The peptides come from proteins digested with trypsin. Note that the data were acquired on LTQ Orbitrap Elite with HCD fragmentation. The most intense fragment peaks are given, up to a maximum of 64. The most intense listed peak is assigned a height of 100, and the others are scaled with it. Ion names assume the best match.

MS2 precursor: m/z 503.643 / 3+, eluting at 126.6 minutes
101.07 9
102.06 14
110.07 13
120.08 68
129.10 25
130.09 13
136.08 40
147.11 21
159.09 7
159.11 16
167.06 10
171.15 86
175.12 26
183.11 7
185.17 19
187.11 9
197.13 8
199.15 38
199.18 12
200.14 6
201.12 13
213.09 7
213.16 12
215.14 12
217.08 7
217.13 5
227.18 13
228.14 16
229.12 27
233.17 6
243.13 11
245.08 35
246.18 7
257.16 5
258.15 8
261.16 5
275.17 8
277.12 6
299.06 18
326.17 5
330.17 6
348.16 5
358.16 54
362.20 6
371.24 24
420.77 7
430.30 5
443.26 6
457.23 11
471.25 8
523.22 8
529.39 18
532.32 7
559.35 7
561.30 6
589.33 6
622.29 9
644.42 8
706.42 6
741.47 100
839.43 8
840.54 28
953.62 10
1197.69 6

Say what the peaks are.
175.12 (y1), 529.39 (y4), 644.42 (y5), 741.47 (y6), 371.24 (y6^2+), 840.54 (y7), 420.77 (y7^2+), 953.62 (y8), 1197.69 (y10), 199.15 (b2), 200.14 (y3-NH3^2+), 171.15 (a2), 326.17 (internal PDL), 358.16 (internal IDE), 457.23 (internal VIDE), 471.25 (internal IDEI), 102.06 (E immonium)

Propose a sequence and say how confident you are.
VVIDEIVPDLLKR
Est. probability: 0.99

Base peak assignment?
The identity of the m/z 741.47 peak is y6: the last 6 residues (PDLLKR), charge 1+.